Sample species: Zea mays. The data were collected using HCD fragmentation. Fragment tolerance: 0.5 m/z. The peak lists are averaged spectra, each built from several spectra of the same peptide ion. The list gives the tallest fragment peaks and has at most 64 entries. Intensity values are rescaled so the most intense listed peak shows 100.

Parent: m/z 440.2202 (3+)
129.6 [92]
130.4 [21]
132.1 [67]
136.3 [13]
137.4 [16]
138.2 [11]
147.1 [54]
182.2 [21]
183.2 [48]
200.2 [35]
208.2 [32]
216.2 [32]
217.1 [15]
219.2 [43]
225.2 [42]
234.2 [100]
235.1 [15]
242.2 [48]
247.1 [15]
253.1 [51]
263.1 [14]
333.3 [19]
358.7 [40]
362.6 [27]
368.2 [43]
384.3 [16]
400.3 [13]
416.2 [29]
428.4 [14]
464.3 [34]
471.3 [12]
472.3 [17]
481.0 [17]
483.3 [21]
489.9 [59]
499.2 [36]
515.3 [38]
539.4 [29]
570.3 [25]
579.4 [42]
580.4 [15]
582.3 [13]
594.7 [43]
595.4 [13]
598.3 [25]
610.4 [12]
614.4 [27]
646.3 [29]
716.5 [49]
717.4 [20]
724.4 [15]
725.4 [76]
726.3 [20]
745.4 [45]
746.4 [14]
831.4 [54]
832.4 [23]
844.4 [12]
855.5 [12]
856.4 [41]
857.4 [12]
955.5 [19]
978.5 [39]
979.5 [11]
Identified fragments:
y1 +K: 147.1
y2 +S: 234.2
y3 +V: 333.3
y4 +M: 464.3
y5 +D: 579.4
y6 +H: 716.5
y6 2+: 358.7
y7 +D: 831.4
y7 2+: 416.2
y8 +F: 978.5
y8 2+: 489.9
y9 2+ +V: 539.4
b2 +LQ: 242.2
b7: 855.5
b7 2+: 428.4
y8-H2O 2+: 481.0
b2-NH3: 225.2
b4-NH3: 471.3
y5 13C: 580.4
y6 13C: 717.4
y7 13C: 832.4
y8 13C: 979.5
What it could be:
1) LQVFDHDMVSK	high, 99%
Modified residues: none
Molecular formula: C58H91N15O18S
Stretches of unproven order: L1-Q2